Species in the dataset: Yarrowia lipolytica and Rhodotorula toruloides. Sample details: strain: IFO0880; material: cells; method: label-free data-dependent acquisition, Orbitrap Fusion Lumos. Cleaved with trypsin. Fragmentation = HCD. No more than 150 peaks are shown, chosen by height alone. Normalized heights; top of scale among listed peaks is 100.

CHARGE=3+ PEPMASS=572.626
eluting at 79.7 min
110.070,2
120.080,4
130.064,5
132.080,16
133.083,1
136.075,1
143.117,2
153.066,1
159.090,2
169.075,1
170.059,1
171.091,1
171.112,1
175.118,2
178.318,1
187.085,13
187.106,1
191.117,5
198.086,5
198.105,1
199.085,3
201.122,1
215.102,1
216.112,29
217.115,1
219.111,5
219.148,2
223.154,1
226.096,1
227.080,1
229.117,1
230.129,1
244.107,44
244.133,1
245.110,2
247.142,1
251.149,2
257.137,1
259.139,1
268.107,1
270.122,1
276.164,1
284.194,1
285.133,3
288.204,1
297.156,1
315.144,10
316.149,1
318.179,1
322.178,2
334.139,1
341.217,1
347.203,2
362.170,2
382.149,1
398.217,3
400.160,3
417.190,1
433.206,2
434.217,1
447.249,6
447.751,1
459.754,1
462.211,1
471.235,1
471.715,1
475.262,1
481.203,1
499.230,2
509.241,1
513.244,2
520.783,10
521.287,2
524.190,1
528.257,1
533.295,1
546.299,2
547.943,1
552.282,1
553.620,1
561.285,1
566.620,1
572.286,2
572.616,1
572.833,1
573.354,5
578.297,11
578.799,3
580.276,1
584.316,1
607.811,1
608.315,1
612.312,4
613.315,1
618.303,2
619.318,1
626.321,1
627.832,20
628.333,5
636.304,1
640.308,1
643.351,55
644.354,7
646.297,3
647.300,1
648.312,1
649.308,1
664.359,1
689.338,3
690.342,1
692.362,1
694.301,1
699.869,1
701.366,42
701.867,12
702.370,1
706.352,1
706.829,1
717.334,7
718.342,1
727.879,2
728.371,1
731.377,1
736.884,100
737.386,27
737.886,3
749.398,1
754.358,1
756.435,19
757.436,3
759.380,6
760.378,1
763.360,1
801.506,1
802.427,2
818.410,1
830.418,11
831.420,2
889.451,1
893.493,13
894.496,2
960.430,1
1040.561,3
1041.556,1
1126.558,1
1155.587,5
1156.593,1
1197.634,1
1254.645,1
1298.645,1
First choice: GWAFVDFHLPAQATR
Assignment confidence: secure, 99%
Modified residues: none | Elemental formula: C81H114N22O20 | Explained intensity: 79% | Residues the ladder does not order: none
Peak labels: y1 +R = 175.118, y2 +T = 276.164, y3 +A = 347.203, y4 +Q = 475.262, y5 +A = 546.299, y6 +P = 643.351, y6²⁺ = 322.178, y7 +L = 756.435, y8 +H = 893.493, y8²⁺ = 447.249, y9 +F = 1040.561, y9²⁺ = 520.783, y10 +D = 1155.587, y10²⁺ = 578.297, y11 +V = 1254.645, y11²⁺ = 627.832, y12²⁺ +F = 701.366, y13²⁺ +A = 736.884, y14³⁺ +W = 553.620, b2 +GW = 244.107, b3 +A = 315.144, b4 +F = 462.211, b5 +V = 561.285, b8 +DFH = 960.430, y2-NH3 = 259.139, y6-NH3 = 626.321, y11-NH3²⁺ = 619.318, y12-H2O²⁺ = 692.362, y13-H2O²⁺ = 727.879, y13-NH3²⁺ = 728.371, b2-H2O = 226.096, b8-H2O²⁺ = 471.715, b9-H2O²⁺ = 528.257, a2 = 216.112, a4 = 434.217, parent-H2O³⁺ = 566.620, internal VD-CO = 187.106, internal AF-CO = 191.117, internal VD = 215.102, internal AF = 219.111, internal FV-CO = 219.148, internal HL-CO = 223.154, internal FV = 247.142, internal HL = 251.149, internal FH-CO = 257.137, internal FH = 285.133, internal PAQ = 297.156, internal AFV = 318.179, internal FVD = 362.170, internal FHL = 398.217, internal DFH = 400.160, internal AFVD = 433.206, internal VDFH = 499.230, internal FVDF = 509.241, internal DFHL = 513.244, imm H = 110.070, imm F = 120.080, imm W = 159.090, a2 13C = 217.115, b2 13C = 245.110, b3 13C = 316.149, y8²⁺ 13C = 447.751, y9²⁺ 13C = 521.287, y10²⁺ 13C = 578.799, y11²⁺ 13C = 628.333, y6 13C = 644.354, y12²⁺ 13C = 701.867, y12²⁺ 13C2 = 702.370, y13²⁺ 13C = 737.386, y13²⁺ 13C2 = 737.886, y7 13C = 757.436, y8 13C = 894.496, y9 13C = 1041.556, y10 13C = 1156.593